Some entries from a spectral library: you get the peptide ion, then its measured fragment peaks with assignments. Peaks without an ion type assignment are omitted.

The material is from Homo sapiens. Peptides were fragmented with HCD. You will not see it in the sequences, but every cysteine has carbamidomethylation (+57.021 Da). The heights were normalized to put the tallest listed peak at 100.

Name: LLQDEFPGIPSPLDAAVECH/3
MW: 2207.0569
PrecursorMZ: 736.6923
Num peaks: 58
101.072 24 Q immonium
110.072 42 H immonium
120.081 72 F immonium
133.043 15 C(cam) immonium
155.082 42 int PG
156.077 76 y1
157.097 52 int PS-CO
167.081 18 int PS-H2O
183.149 62 int IP-CO
185.092 58 int PS
199.181 35 a2
211.144 34 int IP
227.175 17 b2
229.117 5 int LD
242.150 5 int LQ
244.093 18 int QD
245.076 12 int DE
258.108 11 int DAA
268.165 25 int PGI
277.119 6 int EF
298.097 16 y2-H2O
316.106 45 y2
326.171 53 int PLD
355.125 6 int QDE-H2O
355.234 12 b3
357.175 15 int LQD
371.192 5 int LDAA
373.134 19 int QDE
392.145 24 int DEF
395.226 13 int IPSP
397.208 19 int PLDA
427.135 21 y3-H2O
445.150 41 y3
452.252 5 b4-H2O
468.243 15 int PLDAA
470.260 14 b4
486.221 10 int LQDE
506.232 100 y9++
510.253 18 int PSPLD
520.203 11 int QDEF
544.217 39 y4
549.745 12 y10++
567.314 12 int PLDAAV
581.298 9 b5-H2O
598.271 27 y11++
599.307 12 b5
615.254 45 y5
686.291 46 y6
718.376 11 a6
728.362 6 b6-H2O
746.374 28 b6
801.320 73 y7
900.445 24 b8
914.404 32 y8
1011.462 58 y9
1013.535 27 b9
1098.480 17 y10
1195.546 44 y11
How sure: 0.99

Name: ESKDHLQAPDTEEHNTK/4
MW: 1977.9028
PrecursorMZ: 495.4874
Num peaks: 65
110.073 18 H immonium
129.103 25 y1-H2O
130.087 8 y1-NH3
147.114 12 y1
172.110 8 int QA-CO
199.073 6 b2-H2O
200.104 8 int QA
213.089 28 int PD
231.099 5 int TE
242.151 9 int LQ
248.162 9 y2
249.100 8 int EH-H2O
250.137 14 y4++
252.111 9 int HN
253.095 8 int DH
267.111 8 int EH
284.127 8 int APD
290.132 17 b5-H2O++
296.127 8 int PDT-H2O
305.654 22 y5-H2O++
314.137 6 int PDT
314.658 8 y5++
346.675 8 b6-H2O++
357.498 13 y9+++
362.207 25 y3
366.180 5 int DHL
370.177 6 y6-H2O++
410.704 22 b7-H2O++
420.700 7 y7-H2O++
429.705 30 y7++
442.198 9 b4-H2O
443.184 3 b4-NH3
446.223 23 b8-H2O++
463.226 7 y16++++
463.477 7 y16++++ 13C
478.219 7 y8-H2O++
487.221 11 y8++
490.984 100 parent-H2O++++
491.235 91 parent-NH3++++
499.266 32 y4
526.741 16 y9-H2O++
527.235 12 y9-NH3++
535.745 71 y9++
552.263 31 b10-H2O++
562.256 10 y10-H2O++
571.263 37 y10++
579.257 64 b5-H2O
588.293 3 y15+++
597.266 11 b5
602.791 15 b11-H2O++
610.300 11 y5-H2O
626.286 13 y11-H2O++
626.781 21 y11-NH3++
628.311 33 y5
692.342 22 b6-H2O
731.825 4 b13-H2O++
739.343 6 y6-H2O
757.352 12 y6
820.408 10 b7-H2O
840.393 6 y7-H2O
858.404 21 y7
891.442 16 b8-H2O
909.452 6 b8
973.429 15 y8
1070.481 20 y9
How sure: 0.99

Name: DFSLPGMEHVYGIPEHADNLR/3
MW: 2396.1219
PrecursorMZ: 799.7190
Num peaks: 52
110.072 24 H immonium
120.082 21 F immonium
136.077 8 Y immonium
155.083 6 int PG
173.130 8 int SL-CO
175.121 11 y1
183.151 4 int LP-CO
199.109 4 int PE-CO
201.125 4 int SL
209.141 5 int HV-CO
211.146 3 int LP
227.104 5 int PE
235.109 59 a2
237.137 6 int HV
239.116 15 int EH-CO
249.100 4 int EH-H2O
263.104 37 b2
267.111 6 int EH
288.205 3 y2
320.164 3 int VYG
332.126 72 b3-H2O
350.137 41 b3
363.191 24 y6++
366.181 5 int EHV
385.218 3 y3-NH3
402.248 29 y3
415.165 10 int PGME
445.211 9 b4-H2O
455.174 3 int GMEH
476.239 40 y8++
517.277 12 y4
552.227 30 int PGMEH
588.315 29 y5
642.826 7 y11++
651.296 31 int PGMEHV
658.292 4 b12-H2O++
725.373 27 y6
760.889 10 y13++
854.411 8 y7
919.443 7 y16++
934.449 4 y8-NH3
951.471 100 y8
958.957 5 y17-H2O++
959.464 8 y17-NH3++
967.970 72 y17++
1024.510 5 y18++
1064.556 5 y9
1068.033 7 y19++
1121.578 25 y10
1284.642 42 y11
1383.713 13 y12
1520.776 3 y13
How sure: 0.99